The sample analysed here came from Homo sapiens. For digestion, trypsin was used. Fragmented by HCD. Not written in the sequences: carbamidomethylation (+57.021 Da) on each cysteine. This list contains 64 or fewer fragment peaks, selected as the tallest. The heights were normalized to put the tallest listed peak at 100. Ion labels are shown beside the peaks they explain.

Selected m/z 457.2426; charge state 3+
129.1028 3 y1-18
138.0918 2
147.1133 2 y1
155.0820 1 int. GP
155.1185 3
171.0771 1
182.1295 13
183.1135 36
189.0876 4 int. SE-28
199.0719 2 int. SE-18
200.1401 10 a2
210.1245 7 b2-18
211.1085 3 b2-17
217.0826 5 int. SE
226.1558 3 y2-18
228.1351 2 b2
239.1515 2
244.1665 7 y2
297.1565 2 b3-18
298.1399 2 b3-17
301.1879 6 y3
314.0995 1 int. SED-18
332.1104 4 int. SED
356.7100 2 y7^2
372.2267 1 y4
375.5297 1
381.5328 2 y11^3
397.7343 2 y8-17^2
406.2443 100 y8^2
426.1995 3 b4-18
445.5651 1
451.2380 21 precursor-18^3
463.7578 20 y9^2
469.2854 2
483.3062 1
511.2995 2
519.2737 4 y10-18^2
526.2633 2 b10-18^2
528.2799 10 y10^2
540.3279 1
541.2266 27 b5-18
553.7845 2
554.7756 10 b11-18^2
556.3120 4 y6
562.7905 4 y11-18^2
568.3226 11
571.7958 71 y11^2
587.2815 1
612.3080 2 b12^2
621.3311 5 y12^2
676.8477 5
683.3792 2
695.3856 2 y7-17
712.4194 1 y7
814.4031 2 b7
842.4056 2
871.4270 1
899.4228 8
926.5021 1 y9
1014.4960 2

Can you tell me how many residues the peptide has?
13 residues.

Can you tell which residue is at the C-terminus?
The residue is lysine (K).

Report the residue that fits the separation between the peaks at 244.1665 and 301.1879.
The observed gap, 57.0214, agrees with the residue mass of glycine (G), 57.0215.

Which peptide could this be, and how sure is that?
QVSEDVRSPAGPK
Conf.: 99%
Not ruled out: none